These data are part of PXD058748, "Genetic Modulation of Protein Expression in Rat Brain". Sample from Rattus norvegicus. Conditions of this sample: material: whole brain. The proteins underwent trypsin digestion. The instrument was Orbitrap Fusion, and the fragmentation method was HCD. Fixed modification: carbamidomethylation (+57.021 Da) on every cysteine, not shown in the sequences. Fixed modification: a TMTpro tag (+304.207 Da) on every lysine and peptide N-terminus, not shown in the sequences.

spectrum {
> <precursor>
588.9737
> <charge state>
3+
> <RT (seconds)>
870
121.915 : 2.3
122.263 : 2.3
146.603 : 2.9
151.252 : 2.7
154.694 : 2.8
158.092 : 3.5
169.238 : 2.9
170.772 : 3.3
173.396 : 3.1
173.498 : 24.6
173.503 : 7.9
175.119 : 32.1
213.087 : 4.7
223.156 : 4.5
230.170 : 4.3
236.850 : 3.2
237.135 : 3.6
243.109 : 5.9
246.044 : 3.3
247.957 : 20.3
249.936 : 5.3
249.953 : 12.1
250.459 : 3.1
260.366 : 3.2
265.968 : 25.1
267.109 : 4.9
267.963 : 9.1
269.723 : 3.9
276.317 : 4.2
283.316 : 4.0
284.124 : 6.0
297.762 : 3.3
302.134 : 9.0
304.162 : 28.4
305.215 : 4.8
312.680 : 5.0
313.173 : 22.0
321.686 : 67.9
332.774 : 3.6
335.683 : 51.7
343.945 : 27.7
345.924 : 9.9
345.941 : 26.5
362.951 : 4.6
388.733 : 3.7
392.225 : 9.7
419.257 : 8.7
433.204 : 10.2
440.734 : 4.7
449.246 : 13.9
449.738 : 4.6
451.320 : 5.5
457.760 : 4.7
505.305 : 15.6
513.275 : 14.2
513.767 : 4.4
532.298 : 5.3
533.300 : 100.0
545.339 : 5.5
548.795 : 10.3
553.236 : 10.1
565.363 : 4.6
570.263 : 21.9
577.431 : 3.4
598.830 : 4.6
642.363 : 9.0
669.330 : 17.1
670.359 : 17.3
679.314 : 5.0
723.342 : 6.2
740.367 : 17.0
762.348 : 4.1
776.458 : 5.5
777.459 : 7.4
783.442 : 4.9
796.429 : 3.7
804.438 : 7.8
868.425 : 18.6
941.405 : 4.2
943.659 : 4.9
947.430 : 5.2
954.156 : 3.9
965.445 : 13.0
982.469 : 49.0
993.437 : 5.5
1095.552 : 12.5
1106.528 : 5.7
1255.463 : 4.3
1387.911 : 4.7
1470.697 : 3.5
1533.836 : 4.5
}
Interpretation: NNHLNQAVHEER
ID confidence: very strong
Close rivals: n/a
Mods: only the fixed ones | Elemental formula: C67[13C]7H118N24[15N]2O24 | Calculated mass: 1763.8988 Da | Precursor mass error: +0.3 ppm | Intensity explained: 52% | Protein: RalA-binding protein 1 (Ralbp1, Q62796) | Location: 569-580 | Protein's organism: Rattus norvegicus | Measured neutral mass: 1763.899 Da
Fragment annotation: {"y1-17": 158.092, "y1": 175.119, "internal VH": 237.135, "internal NQ": 243.109, "internal HE": 267.109, "y2": 304.162, "intact tag": 305.215, "b3^2+": 335.683, "b4^2+": 392.225, "b1": 419.257, "y3": 433.204, "b5-17^2+": 440.734, "b5^2+": 449.246, "a2": 505.305, "b6^2+": 513.275, "b2": 533.300, "b7^2+": 548.795, "y4-17": 553.236, "y4": 570.263, "a3": 642.363, "y5": 669.330, "b3": 670.359, "y6-17": 723.342, "y6": 740.367, "b4": 783.442, "y7": 868.425, "y8-17": 965.445, "y8": 982.469, "y9": 1095.552}